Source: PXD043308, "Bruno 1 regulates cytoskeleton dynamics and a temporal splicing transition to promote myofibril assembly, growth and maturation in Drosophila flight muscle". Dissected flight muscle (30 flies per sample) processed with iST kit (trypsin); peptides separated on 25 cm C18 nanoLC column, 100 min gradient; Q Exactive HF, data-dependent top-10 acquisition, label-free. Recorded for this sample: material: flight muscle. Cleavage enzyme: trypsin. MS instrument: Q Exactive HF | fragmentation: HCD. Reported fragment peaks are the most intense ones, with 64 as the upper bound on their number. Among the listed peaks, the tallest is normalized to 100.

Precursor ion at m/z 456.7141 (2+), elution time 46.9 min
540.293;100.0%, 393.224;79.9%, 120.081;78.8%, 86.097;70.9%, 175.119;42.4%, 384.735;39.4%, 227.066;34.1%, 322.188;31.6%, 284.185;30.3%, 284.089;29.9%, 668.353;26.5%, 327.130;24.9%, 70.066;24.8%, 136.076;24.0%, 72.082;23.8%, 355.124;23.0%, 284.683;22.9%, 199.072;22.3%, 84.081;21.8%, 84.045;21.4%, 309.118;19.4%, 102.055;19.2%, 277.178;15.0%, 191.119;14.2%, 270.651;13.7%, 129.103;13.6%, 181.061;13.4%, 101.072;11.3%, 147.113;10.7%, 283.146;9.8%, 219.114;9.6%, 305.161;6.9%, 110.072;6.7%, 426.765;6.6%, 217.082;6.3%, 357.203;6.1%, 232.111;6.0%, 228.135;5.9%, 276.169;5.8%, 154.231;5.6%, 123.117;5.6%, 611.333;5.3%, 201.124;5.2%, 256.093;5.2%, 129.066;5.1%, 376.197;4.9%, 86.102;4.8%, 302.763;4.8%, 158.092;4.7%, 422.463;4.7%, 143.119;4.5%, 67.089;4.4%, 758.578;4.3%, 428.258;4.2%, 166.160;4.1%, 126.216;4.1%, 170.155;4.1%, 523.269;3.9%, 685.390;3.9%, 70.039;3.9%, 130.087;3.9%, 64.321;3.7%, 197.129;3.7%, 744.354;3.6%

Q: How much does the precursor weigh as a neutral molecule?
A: The calculation (m/z − 1.00728) × 2 returns 911.414 Da.

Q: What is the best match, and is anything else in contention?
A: EDGAFAFR
Confidence: 99%

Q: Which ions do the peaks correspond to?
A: E-H2O immonium 84.045; int. GA-CO 101.072; a1 102.055; F immonium 120.081; int. GA 129.066; y1-NH3 158.092; y1 175.119; int. AF-CO 191.119; a2 217.082; int. AF 219.114; b2-H2O 227.066; y4++ 270.651; b3-H2O 284.089; y2-NH3 305.161; y2 322.188; b4-H2O 355.124; y3-NH3 376.197; y3 393.224; y4-NH3 523.269; y4 540.293; y5 611.333; y6 668.353